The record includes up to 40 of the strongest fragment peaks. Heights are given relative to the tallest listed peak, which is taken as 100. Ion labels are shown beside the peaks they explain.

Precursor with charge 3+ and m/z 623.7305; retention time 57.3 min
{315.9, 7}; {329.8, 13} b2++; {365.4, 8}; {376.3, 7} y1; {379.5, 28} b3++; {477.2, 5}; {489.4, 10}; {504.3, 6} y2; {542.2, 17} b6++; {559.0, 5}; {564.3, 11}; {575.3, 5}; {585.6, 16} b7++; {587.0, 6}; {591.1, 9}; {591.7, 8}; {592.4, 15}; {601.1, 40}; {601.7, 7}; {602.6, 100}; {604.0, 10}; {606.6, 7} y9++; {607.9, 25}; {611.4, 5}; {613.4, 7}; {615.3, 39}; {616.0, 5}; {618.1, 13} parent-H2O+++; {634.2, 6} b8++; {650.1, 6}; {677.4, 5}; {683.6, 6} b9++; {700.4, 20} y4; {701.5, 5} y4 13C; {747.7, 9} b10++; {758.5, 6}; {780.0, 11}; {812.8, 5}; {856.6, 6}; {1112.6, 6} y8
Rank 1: (+229.16)-K(+229.16)AVPVESPVQK(+229.16), 99%
Molecular formula: C77[13C]12H152N17[15N]3O22 | Share of listed intensity explained: 30% | Protein match: Adenosine 3'-phospho 5'-phosphosulfate transporter 1 (SLC35B2, Q8TB61) | Residues: 421-431

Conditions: The sample was prepared from Homo sapiens. Recorded for this sample: fraction: 17. The protease used was trypsin. How were the spectra acquired? On Orbitrap Fusion Lumos, using CID. Fragment masses are of low resolution, good to about 0.5 m/z.